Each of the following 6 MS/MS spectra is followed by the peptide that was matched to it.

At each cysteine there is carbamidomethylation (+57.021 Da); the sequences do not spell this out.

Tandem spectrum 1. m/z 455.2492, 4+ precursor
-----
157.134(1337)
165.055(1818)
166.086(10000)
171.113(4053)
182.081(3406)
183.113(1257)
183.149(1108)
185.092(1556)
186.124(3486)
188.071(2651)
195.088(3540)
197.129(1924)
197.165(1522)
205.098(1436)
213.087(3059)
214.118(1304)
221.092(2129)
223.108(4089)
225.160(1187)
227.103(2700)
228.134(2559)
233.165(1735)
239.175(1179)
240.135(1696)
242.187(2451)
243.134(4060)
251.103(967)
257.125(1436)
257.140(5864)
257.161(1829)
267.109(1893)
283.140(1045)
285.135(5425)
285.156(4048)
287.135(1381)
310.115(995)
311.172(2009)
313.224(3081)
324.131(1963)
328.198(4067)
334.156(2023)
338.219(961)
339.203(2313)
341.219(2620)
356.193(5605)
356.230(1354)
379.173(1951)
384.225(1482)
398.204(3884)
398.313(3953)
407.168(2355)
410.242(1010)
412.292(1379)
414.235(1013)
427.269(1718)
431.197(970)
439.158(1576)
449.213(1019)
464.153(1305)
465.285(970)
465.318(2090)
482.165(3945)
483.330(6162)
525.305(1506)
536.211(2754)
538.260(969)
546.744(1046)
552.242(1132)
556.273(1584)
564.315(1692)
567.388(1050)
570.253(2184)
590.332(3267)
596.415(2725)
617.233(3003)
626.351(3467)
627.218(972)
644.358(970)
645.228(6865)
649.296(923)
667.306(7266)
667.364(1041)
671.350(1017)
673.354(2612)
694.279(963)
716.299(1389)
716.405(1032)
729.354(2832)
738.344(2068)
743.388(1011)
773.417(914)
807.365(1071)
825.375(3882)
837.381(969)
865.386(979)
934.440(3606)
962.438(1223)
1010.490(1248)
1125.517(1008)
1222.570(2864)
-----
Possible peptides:
  GIIKALPDGKSAPDGHEL, very high
Fragment ions: 667.306 [y6], 483.330 [b5], 243.134 [y2-H2O], 171.113 [b2], 398.204 [y3], 825.375 [y8], 313.224 [int. IKA], 1222.570 [y12], 536.211 [int. PDGHE], 596.415 [b6], 407.168 [int. PDGH], 570.253 [y5], 465.318 [b5-H2O], 738.344 [y7], 334.156 [y6^2], 324.131 [int. GHE], 233.165 [b5-H2O^2], 556.273 [int. PDGKSA], 439.158 [int. DGHE], 384.225 [int. KSAP], 412.292 [b4], 1010.490 [y10], 552.242 [y5-H2O], 807.365 [y8-H2O], 1125.517 [y11], 310.115 [int. DGH], 649.296 [y6-H2O]

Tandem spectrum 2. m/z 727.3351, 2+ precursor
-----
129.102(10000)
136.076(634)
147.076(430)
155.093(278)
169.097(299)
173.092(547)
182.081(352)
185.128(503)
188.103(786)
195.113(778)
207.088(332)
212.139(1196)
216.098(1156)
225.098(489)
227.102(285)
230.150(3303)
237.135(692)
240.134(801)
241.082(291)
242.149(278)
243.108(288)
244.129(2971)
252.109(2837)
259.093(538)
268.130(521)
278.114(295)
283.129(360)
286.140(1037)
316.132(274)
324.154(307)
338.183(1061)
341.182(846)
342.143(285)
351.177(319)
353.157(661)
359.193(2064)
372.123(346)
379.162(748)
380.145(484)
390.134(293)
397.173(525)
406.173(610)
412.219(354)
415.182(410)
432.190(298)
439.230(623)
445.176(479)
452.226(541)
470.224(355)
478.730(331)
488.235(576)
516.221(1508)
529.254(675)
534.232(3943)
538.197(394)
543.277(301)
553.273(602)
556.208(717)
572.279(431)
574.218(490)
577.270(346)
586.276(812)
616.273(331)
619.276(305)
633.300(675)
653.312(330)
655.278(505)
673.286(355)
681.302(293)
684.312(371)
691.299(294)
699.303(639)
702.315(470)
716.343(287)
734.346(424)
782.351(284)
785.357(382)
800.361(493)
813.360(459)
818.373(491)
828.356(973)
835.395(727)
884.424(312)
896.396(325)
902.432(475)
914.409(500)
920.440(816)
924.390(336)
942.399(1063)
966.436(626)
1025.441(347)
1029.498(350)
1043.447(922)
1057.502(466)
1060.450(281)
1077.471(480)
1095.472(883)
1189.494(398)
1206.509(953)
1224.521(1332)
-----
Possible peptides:
  TKEEMTTVHNTY, very high
Fragment ions: 534.232 [y4], 230.150 [b2], 359.193 [b3], 516.221 [y4-H2O], 1224.521 [y10], 212.139 [b2-H2O], 338.183 [int. TVH], 1206.509 [y10-H2O], 1095.472 [y9], 341.182 [b3-H2O], 920.440 [b8], 586.276 [b10^2], 379.162 [y3-H2O], 835.395 [y7], 529.254 [b9^2], 633.300 [y5], 353.157 [int. HNT], 136.076 [imm. Y], 966.436 [y8], 439.230 [int. TTVH], 488.235 [b4], 452.226 [int. TVHN], 397.173 [y3], 818.373 [y7-NH3], 380.145 [y3-NH3], 1077.471 [y9-H2O], 902.432 [b8-H2O], 702.315 [b6-H2O], 1057.502 [b9], 734.346 [y6], 283.129 [y2], 470.224 [b4-H2O], 182.081 [y1], 1029.498 [a9], 372.123 [int. EEM-H2O], 577.270 [b10-H2O^2], 616.273 [y5-NH3], 351.177 [int. VHN], 619.276 [b5], 390.134 [int. EEM], 716.343 [y6-H2O]

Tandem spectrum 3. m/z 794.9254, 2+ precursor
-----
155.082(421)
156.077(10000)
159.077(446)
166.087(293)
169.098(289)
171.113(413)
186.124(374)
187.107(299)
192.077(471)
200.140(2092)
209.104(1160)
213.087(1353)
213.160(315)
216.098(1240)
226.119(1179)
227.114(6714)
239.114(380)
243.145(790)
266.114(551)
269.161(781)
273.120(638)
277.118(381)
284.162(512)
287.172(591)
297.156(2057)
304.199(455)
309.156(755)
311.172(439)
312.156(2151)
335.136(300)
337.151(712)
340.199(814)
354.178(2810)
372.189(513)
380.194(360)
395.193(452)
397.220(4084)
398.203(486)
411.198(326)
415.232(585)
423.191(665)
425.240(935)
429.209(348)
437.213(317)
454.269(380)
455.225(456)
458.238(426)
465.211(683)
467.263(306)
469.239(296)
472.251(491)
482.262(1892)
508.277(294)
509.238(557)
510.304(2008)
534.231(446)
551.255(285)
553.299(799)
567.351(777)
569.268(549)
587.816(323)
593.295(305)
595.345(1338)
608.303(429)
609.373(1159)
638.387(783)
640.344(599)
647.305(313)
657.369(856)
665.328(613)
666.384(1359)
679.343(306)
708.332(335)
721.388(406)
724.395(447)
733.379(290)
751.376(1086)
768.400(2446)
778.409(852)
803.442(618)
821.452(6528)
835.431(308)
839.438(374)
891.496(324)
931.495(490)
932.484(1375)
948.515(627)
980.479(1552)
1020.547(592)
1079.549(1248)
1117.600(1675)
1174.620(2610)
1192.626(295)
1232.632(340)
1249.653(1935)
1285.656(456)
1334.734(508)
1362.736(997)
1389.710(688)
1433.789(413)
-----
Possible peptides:
  AKSQGPAQPDVIGIAH, very high
Fragment ions: 156.077 [y1], 227.114 [y2], 821.452 [y8], 397.220 [y4], 354.178 [int. QGPA], 1174.620 [y12], 768.400 [b8], 312.156 [int. PDV], 200.140 [b2], 297.156 [int. PAQ], 510.304 [y5], 1249.653 [b13], 482.262 [int. PDVIG], 1117.600 [y11], 980.479 [b10], 932.484 [y9-NH3], 213.087 [int. PD], 595.345 [int. PDVIGI], 1079.549 [b11], 216.098 [int. SQ], 226.119 [int. QP], 209.104 [y2-H2O], 609.373 [y6], 751.376 [b8-NH3], 1362.736 [b14], 425.240 [int. PDVI], 340.199 [y3], 269.161 [b3-H2O], 1389.710 [y14], 273.120 [int. SQG], 803.442 [y8-H2O], 640.344 [b7], 1020.547 [y10], 287.172 [b3], 415.232 [b4], 509.238 [int. PAQPD], 472.251 [b5], 931.495 [y9-H2O], 398.203 [b4-NH3], 1285.656 [y13-NH3], 455.225 [b5-NH3], 724.395 [y7], 608.303 [int. PAQPDV], 155.082 [int. GP], 171.113 [int. IG], 1232.632 [b13-NH3], 587.816 [y12^2], 213.160 [int. VI], 1192.626 [b12], 169.098 [int. PA]

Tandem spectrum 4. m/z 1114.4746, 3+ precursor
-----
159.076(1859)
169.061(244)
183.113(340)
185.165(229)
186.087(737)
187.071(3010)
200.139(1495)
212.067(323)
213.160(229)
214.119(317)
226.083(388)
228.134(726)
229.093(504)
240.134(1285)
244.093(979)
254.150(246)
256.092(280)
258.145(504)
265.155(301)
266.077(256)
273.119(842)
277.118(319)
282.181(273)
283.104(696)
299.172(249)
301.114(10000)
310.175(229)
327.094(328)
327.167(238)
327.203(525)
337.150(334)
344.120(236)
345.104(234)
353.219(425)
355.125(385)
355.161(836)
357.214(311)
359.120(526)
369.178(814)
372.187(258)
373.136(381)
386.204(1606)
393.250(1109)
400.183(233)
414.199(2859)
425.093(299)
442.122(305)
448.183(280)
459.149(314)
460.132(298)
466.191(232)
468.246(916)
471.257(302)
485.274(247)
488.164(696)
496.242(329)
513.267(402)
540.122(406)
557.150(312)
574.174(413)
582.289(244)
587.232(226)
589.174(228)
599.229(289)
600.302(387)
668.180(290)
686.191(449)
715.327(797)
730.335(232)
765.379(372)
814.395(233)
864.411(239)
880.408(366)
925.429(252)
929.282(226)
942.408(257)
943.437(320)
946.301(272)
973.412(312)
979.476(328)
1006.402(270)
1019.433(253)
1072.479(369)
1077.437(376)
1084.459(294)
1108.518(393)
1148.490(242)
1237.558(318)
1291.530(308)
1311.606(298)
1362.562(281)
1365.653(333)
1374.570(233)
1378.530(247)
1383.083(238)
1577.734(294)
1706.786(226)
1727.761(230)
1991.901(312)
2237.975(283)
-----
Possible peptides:
  DANLVNNDDDEAGDIEM(ox)EKEEVDENEKVF, high
Fragment ions: 301.114 [b3], 187.071 [b2], 414.199 [b4], 159.076 [a2], 386.204 [a4], 200.139 [int. NL-CO], 240.134 [int. EK-H2O], 393.250 [y3], 244.093 [int. EN], 273.119 [a3], 186.087 [int. AN], 228.134 [int. NL], 283.104 [b3-H2O], 488.164 [int. DENE], 359.120 [int. DEN], 327.203 [int. NLV], 258.145 [int. EK], 229.093 [int. NN], 513.267 [b5], 1108.518 [y9], 226.083 [int. EN-H2O], 355.125 [int. ENE-H2O], 373.136 [int. ENE], 765.379 [y6], 880.408 [y7], 1365.653 [y11], 496.242 [b5-NH3], 979.476 [y8], 1237.558 [y10], 214.119 [int. VN], 459.149 [int. NNDD], 1991.901 [y17-CH4SO], 357.214 [int. EKV], 471.257 [int. NEKV], 265.155 [y2], 460.132 [int. NDDD], 1577.734 [y13-CH4SO], 2237.975 [y19-H2O], 372.187 [int. NEK], 299.172 [int. ANL], 485.274 [a5], 169.061 [b2-H2O], 344.120 [int. NND], 345.104 [int. NDD], 185.165 [int. LV-CO], 213.160 [int. LV], 1706.786 [y14-CH4SO]

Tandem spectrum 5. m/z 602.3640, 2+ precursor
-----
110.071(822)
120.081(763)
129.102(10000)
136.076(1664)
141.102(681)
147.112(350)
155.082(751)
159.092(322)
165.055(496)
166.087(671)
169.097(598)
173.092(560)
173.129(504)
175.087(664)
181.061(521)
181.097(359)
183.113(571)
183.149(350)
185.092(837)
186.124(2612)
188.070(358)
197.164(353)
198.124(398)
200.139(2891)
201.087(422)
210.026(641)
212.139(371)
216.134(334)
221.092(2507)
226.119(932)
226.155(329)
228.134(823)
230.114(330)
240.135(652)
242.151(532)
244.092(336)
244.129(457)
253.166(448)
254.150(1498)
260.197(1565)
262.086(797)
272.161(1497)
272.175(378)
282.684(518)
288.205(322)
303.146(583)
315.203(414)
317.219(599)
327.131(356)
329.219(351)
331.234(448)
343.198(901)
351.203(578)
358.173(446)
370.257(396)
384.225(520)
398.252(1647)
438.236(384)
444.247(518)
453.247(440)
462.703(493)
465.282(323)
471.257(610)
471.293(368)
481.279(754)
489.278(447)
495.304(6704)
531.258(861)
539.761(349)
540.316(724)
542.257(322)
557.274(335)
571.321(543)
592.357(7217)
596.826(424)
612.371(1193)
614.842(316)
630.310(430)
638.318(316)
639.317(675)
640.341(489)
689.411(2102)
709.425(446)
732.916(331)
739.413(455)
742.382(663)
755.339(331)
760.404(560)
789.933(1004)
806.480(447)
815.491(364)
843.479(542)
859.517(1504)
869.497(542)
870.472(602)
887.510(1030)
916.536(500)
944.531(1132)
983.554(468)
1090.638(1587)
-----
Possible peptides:
  LRGAPPPPTGKL, very high
Fragment ions: 592.357 [b6], 495.304 [b5], 689.411 [b7], 398.252 [b4], 1090.638 [y11], 260.197 [y2], 859.517 [a9], 612.371 [y6], 944.531 [b10], 887.510 [b9], 226.119 [int. GAP], 481.279 [int. PPTGK], 317.219 [y3], 869.497 [b9-H2O], 384.225 [int. PTGK], 916.536 [a10], 253.166 [b2-NH3], 806.480 [y8], 709.425 [y7], 370.257 [a4]

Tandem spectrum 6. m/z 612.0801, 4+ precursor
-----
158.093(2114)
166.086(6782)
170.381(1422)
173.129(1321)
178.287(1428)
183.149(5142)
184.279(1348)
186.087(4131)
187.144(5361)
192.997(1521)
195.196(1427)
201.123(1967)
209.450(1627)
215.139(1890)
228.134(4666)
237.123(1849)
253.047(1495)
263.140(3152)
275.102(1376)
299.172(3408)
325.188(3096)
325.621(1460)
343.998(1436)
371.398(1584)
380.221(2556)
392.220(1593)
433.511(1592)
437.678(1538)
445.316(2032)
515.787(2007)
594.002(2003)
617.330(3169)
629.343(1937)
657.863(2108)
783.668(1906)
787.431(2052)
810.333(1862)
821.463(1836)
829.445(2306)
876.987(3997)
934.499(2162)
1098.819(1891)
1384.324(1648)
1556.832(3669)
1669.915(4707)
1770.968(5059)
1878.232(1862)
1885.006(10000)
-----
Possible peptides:
  SKKNEISIENGLKDITNPINAF, high
Fragment ions: 1885.006 [b17], 166.086 [y1], 1770.968 [b16], 1669.915 [b15], 876.987 [b16-H2O^2], 1556.832 [b14], 299.172 [int. INA], 325.188 [int. NPI], 934.499 [b17-NH3^2], 787.431 [b7], 237.123 [y2]

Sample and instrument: Derived from Caenorhabditis elegans. The peptides come from proteins digested with chymotrypsin.